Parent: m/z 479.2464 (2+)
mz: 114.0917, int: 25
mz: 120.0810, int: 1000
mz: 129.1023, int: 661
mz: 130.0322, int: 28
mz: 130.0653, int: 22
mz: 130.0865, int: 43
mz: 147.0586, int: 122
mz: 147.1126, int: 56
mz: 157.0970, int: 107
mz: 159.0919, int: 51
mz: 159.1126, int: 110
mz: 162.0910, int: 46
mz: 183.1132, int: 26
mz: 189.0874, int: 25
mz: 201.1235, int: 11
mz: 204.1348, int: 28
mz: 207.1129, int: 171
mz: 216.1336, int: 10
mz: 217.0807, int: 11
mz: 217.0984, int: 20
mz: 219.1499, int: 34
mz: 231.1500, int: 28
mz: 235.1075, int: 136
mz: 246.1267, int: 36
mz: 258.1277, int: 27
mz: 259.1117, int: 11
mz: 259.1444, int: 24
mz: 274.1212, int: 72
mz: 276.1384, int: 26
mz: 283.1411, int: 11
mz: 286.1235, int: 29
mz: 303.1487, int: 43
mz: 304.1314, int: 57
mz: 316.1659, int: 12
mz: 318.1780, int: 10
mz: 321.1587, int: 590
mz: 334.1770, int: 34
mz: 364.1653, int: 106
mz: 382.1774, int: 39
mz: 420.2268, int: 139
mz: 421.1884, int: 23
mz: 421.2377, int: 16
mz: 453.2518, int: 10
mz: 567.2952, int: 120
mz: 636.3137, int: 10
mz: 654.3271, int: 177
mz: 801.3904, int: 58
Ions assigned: 147.11 [y_1 +K]; 321.16 [y_2 +C[Propionamide]]; 420.23 [y_3 +V]; 567.30 [y_4 +F]; 654.33 [y_5 +S]; 801.39 [y_6 +F]; 157.10 [b_2 +GV]; 130.09 [y_1-NH3]; 303.15 [y_2-H2O]; 304.13 [y_2-NH3]; 636.31 [y_5-H2O]; 129.10 [a_2]; 207.11 [int. FS-CO]; 217.10 [int. FS-H2O]; 235.11 [int. FS]; 246.13 [int. VC[Propionamide]-CO]; 274.12 [int. VC[Propionamide]]; 316.17 [int. VFS-H2O]; 334.18 [int. VFS]; 364.17 [int. FSF-H2O]; 382.18 [int. FSF]; 421.19 [int. FVC[Propionamide]]; 120.08 [imm. F]
Likeliest peptide: GVFSFVC[Propionamide]K, probable, 90%
PTMs: propionamide on C7
Elemental formula: C45H68N10O11S
Matched intensity: 83%
Cleavages seen: 6 of 7
Measured neutral mass: 956.478 Da
Order not shown by the fragments: G1-V2

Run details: Organism of origin: Arabidopsis thaliana. Proteolytic enzyme: trypsin. Fragmentation was carried out by HCD.